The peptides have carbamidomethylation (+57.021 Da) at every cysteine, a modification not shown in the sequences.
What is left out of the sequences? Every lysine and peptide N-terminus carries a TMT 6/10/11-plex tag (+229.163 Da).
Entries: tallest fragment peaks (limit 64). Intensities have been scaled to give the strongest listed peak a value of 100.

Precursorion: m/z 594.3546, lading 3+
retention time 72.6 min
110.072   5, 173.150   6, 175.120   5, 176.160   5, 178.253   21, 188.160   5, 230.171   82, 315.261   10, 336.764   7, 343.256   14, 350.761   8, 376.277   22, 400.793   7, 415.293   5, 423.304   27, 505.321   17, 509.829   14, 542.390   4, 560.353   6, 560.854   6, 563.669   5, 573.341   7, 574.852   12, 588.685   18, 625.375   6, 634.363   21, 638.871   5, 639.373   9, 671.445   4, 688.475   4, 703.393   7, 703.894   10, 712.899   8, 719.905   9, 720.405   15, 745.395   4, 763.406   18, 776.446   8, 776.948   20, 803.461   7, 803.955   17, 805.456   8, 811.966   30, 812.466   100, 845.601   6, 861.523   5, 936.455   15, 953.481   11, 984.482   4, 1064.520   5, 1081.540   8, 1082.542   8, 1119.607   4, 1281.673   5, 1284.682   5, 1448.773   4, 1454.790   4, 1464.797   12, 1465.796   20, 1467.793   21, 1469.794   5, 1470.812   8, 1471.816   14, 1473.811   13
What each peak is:
mz,ion
376.277,y1
505.321,y2
634.363,y3
763.406,y4
953.481,y5
1081.540,y6
719.905,y7^2
343.256,b1
350.761,b2^2
509.829,b4^2
638.871,b6^2
703.393,b7^2
745.395,y4-H2O
936.455,y5-NH3
1064.520,y6-NH3
315.261,a1
588.685,p-NH3^3
230.171,whole tag
703.894,b7^2 M+1
720.405,y7^2 M+1
1082.542,y6 M+1
Assignment: LKQW(kyn)EEEK
Posterior probability: 0.90
Mods: oxidation to kynurenine on W4 | Formula: C72[13C]12H136N15[15N]3O23 | Theoretical neutral mass: 1780.0339 Da | Protein's organism: Desulfitobacterium hafniense | Precursor neutral mass: 1780.042 Da

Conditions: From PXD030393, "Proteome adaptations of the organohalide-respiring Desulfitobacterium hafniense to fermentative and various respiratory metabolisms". The sample is from Desulfitobacterium hafniense DCB-2. Sample details: strain: DCB-2; material: cells; extract: OFF-Gel peptide fraction; fraction: 03. The proteins underwent trypsin digestion. Which instrument and fragmentation? Orbitrap Fusion Lumos and HCD.